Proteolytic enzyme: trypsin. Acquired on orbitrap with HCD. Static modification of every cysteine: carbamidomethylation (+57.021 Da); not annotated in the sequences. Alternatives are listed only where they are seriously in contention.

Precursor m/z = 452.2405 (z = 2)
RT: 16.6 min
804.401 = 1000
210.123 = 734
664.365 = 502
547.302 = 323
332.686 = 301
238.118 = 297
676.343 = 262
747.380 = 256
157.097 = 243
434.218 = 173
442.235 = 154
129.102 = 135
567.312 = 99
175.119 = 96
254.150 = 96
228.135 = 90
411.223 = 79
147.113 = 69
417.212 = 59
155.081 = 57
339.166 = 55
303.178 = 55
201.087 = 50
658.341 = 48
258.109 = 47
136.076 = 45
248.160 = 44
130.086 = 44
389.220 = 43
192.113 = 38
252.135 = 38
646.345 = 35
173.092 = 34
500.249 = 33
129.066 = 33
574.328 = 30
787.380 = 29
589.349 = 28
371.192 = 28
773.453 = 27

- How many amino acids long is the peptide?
  The peptide is 8 residues long.

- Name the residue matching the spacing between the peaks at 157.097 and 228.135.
  The difference is 71.038, which corresponds to alanine (A), residue mass 71.037.

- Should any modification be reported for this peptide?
  No.

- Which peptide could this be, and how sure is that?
  VGAELMQR [99%]

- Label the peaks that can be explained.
  - internal-GA, 129.066
- a2, 129.102
- b2, 157.097
- internal-AE-CO, 173.092
- y1, 175.119
- internal-AE, 201.087
- b3-H2O, 210.123
- b3, 228.135
- internal-GAE, 258.109
- y2, 303.178
- b4-H2O, 339.166
- internal-GAEL, 371.192
- y3, 434.218
- y4, 547.302
- y5, 676.343
- y6, 747.380
- y7-NH3, 787.380
- y7, 804.401

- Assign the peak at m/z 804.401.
  The ion y7 gives the peak at m/z 804.401; it corresponds to the last 7 residues (GAELMQR), charge 1+.